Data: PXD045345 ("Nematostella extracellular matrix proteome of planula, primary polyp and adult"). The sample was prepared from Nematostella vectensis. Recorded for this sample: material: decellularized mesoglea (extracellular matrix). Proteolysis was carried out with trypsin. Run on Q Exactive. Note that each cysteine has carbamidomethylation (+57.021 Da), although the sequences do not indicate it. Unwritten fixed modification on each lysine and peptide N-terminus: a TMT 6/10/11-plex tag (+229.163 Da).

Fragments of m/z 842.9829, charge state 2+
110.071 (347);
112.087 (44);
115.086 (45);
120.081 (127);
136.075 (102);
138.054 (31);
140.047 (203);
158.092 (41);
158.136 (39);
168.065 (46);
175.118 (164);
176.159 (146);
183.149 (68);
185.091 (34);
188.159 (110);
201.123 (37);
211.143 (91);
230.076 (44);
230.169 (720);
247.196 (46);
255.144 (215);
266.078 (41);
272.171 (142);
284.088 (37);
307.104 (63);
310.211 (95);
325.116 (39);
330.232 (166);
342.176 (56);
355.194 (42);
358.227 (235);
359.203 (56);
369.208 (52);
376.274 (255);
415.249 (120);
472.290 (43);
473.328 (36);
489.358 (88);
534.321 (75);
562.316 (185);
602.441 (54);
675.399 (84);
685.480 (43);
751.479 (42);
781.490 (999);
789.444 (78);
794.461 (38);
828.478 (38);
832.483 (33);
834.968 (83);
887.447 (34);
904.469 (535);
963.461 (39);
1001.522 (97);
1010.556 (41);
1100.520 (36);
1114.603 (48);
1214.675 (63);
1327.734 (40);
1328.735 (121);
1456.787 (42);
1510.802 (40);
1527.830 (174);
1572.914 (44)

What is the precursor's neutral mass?
First m/z − 1.00728, then × 2: 1683.951 Da.

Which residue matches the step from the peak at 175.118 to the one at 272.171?
Gap of 97.053 observed, consistent with residue mass 97.053 for proline (P).

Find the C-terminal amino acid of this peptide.
R, that is, arginine.

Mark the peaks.
* 175.118 = y1 +R
* 272.171 = y2 +P
* 359.203 = y3 +S
* 472.290 = y4 +L
* 781.490 = y7 +PLV
* 1010.556 = y9 +ND
* 1327.734 = y12 +GFI
* 358.227 = b1 +Q
* 415.249 = b2 +G
* 562.316 = b3 +F
* 675.399 = b4 +I
* 789.444 = b5 +N
* 904.469 = b6 +D
* 1001.522 = b7 +P
* 1114.603 = b8 +L
* 158.092 = y1-NH3
* 255.144 = y2-NH3
* 342.176 = y3-NH3
* 887.447 = b6-NH3
* 330.232 = a1
* 534.321 = a3
* 183.149 = int. PL-CO
* 185.091 = int. SP
* 201.123 = int. LS
* 211.143 = int. PL
* 230.076 = int. ND
* 310.211 = int. PLV
* 112.087 = R-NH3 immonium
* 120.081 = F immonium
* 230.169 = tag ion

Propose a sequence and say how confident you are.
QGFINDPLVLSPR (firm, 99%)

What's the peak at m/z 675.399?
What appears at m/z 675.399 is b4, namely the first 4 residues (QGFI), charge 1+.

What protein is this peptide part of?
Inosine-5'-monophosphate dehydrogenase (NEMVEDRAFT_v1g236271, A7REY1), residues 122 to 134.

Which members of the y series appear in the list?
y1, y2, y3, y4, y7, y9 and y12.

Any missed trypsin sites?
No site was missed.